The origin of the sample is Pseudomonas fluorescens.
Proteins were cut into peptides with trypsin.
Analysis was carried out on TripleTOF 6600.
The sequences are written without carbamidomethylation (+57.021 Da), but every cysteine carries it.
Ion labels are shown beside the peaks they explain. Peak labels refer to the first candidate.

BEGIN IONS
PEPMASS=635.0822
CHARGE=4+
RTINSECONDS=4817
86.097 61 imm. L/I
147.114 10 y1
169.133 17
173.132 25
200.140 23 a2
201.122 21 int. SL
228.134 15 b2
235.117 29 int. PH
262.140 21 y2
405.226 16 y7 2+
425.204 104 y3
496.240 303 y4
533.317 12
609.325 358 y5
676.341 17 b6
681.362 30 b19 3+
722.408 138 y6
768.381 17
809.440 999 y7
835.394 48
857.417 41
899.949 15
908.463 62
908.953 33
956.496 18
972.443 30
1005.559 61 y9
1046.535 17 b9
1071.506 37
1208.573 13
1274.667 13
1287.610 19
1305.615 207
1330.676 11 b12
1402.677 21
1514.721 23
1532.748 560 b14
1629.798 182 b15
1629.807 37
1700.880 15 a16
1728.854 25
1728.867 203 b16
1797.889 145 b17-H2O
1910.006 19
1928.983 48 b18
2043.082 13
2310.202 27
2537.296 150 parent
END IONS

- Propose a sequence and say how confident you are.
  1. NLPHVDVRDVQGSDPVSLIAYDK (confidence 99%)

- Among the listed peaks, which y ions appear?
  y1, y2, y3, y4, y5, y6, y7 and y9.

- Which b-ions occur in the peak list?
  b2, b6, b9, b12, b14, b15, b16, b18 and b19.

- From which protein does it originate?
  Large ribosomal subunit protein uL4 (rplD, Q3K5Y9), residues 162 to 184.